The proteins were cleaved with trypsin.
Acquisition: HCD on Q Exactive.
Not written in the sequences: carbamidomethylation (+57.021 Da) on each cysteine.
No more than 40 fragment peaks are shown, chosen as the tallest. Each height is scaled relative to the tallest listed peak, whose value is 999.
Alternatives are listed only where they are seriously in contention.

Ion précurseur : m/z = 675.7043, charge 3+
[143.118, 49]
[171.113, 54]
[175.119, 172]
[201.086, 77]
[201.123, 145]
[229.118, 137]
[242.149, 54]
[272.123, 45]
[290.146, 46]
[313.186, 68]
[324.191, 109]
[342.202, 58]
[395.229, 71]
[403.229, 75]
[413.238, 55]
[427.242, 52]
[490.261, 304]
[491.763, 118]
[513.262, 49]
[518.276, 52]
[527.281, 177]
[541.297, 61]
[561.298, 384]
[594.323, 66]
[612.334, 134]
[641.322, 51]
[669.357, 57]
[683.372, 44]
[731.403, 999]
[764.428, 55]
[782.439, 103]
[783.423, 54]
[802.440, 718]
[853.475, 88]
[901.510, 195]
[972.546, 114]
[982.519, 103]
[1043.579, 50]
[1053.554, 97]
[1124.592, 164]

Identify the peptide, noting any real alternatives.
EVLAQAGLAEAAVAGLASIDR
Match confidence: 99%
Other candidates: nothing close

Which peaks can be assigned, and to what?
  143.118 internal GL-CO
  171.113 internal GL
  175.119 y1
  201.086 internal AE
  201.123 a2
  229.118 b2
  242.149 internal AGL
  272.123 internal AEA
  290.146 y2
  313.186 internal LAQ
  324.191 b3-H2O
  342.202 b3
  395.229 b4-H2O
  403.229 y3
  413.238 b4
  490.261 y4
  541.297 b5
  561.298 y5
  594.323 b6-H2O
  612.334 b6
  669.357 b7
  731.403 y7
  764.428 b8-H2O
  782.439 b8
  802.440 y8
  853.475 b9
  901.510 y9
  972.546 y10
  982.519 b10
  1043.579 y11
  1053.554 b11
  1124.592 b12